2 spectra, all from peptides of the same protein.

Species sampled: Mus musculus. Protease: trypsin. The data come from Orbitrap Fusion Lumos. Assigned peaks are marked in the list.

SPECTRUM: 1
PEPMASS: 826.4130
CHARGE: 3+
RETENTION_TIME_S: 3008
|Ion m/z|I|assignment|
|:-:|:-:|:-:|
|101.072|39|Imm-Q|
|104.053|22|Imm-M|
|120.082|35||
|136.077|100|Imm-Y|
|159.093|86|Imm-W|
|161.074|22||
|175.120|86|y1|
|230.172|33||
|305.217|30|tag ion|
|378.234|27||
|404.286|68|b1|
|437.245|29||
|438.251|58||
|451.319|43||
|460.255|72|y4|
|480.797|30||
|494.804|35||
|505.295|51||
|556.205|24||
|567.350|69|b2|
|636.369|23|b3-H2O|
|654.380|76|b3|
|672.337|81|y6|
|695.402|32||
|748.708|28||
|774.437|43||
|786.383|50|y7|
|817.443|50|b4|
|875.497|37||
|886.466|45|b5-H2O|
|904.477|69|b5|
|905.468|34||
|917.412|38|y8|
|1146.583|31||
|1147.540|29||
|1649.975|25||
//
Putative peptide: (+304.21)-VYSYSLQWTQMNPDAVDR
Posterior probability: 99%

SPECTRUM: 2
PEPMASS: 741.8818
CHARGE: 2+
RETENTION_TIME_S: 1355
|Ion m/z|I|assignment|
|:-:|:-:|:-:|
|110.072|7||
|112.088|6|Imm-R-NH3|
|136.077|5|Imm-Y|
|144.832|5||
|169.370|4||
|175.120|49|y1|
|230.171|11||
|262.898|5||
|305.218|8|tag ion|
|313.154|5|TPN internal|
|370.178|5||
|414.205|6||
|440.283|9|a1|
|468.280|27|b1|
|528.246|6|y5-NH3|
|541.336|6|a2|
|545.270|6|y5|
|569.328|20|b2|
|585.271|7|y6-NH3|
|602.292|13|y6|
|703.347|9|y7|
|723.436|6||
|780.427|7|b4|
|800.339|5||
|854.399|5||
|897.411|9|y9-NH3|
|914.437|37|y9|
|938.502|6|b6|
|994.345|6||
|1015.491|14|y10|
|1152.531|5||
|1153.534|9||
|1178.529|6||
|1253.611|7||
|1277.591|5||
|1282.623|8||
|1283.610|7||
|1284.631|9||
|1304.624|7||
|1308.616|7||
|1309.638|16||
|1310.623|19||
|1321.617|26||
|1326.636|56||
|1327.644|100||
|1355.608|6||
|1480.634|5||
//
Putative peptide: (+304.21)-YTPNTGPSADR
Posterior probability: 99%

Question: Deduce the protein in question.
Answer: MAM domain-containing glycosylphosphatidylinositol anchor protein 2 (Mdga2, P60755).

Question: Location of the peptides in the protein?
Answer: VYSYSLQWTQMNPDAVDR (650-667), YTPNTGPSADR (773-783).

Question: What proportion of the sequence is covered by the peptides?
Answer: That is 29 of 949 residues, so 3%.